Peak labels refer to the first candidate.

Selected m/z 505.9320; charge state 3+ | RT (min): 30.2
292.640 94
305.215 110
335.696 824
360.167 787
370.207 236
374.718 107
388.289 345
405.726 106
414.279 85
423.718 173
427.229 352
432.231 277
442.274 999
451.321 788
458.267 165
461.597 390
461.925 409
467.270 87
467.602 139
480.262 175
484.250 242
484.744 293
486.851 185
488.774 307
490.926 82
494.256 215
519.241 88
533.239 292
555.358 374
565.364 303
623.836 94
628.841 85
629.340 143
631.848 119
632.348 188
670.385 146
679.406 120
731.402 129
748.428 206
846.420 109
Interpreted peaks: 451.321 -> y1 | 565.364 -> y2 | 679.406 -> y3 | 442.274 -> b1 | 555.358 -> b2 | 670.385 -> b3 | 335.696 -> b3++ | 533.239 -> b6++ | 748.428 -> y4-H3PO4 | 374.718 -> y4-H3PO4++ | 432.231 -> y5-H3PO4++ | 488.774 -> y6-H3PO4++ | 370.207 -> b4-H3PO4++ | 427.229 -> b5-H3PO4++ | 484.250 -> b6-H3PO4++ | 414.279 -> a1 | 305.215 -> whole tag
Leading candidate: (+304.21)-HIDS(+79.97)NNK(+304.21)
How sure: near certain, 99%
Molecular formula: C49[13C]14H105N14[15N]4O22P; Monoisotopic mass: 1514.7740 Da; Precursor mass error: +0.1 ppm; Cleavages seen: 6 of 6; Protein: Guanylate cyclase alpha (GCalpha, Q8IHY1); Species: Plasmodium falciparum; Neutral mass: 1514.774 Da; Residues whose order the peaks leave open: none

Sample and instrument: The sample was taken from Plasmodium falciparum 3D7. The sample: strain: 3D7; material: schizonts; treatment: compound 2 for 2 h then washout for 15 min; extract: phosphopeptides (SMOAC TiO2 and Fe-NTA), high pH reversed-phase fraction; tmt mix: PKG-GFP control, pkg T695A and pkg T695E lines (rapamycin treated), 3 biological x 2 technical replicates; fraction: 4. The peptides result from digestion with trypsin. Spectra were recorded on Orbitrap Eclipse using CID fragmentation.